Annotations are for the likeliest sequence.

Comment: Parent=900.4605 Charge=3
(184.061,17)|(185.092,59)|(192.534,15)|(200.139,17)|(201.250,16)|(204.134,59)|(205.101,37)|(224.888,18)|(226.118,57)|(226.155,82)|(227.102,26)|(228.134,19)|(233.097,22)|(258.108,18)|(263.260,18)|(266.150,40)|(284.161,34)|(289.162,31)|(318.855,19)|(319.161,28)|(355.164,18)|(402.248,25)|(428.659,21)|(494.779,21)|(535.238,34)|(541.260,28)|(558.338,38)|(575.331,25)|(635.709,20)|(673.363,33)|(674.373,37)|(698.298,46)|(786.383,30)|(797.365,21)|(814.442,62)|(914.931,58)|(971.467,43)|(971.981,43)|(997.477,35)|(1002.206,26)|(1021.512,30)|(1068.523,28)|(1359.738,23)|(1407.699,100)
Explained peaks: 204.134 -> y2 +GK | 319.161 -> y3 +D | 535.238 -> y5 +SE | 698.298 -> y6 +Y | 797.365 -> y7 +V | 997.477 -> y9 +SL | 1068.523 -> y10 +A | 1407.699 -> y13 +PEL | 266.150 -> internal PSV-H2O | 284.161 -> internal PSV | 541.260 -> internal PSVQE
Candidate: GLPSVQELENPKPELASLVYSEDGK
Estimated confidence: fairly high, 90%
PTMs: none
Molecular formula: C119H191N29O42
Calculated monoisotopic mass: 2698.3701 Da
Share of listed intensity explained: 31%
Bond coverage: 8 of 24
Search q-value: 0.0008
Protein match: Penicillin-binding protein 1 (ponA, Q8KFZ4)
Residues: 31-55
Residues the ladder does not order: G1-K12, P13-L15, S17-L18, S21-E22, G24-K25

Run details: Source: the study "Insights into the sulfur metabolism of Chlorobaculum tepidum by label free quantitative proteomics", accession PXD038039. Sample from Chlorobaculum tepidum TLS. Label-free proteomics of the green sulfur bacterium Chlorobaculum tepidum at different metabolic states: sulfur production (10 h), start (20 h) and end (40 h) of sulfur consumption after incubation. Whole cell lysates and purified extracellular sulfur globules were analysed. The sample: material: whole cell lysate; time: 40 hours post incubation. The peptides result from digestion with trypsin. Fragmentation by HCD.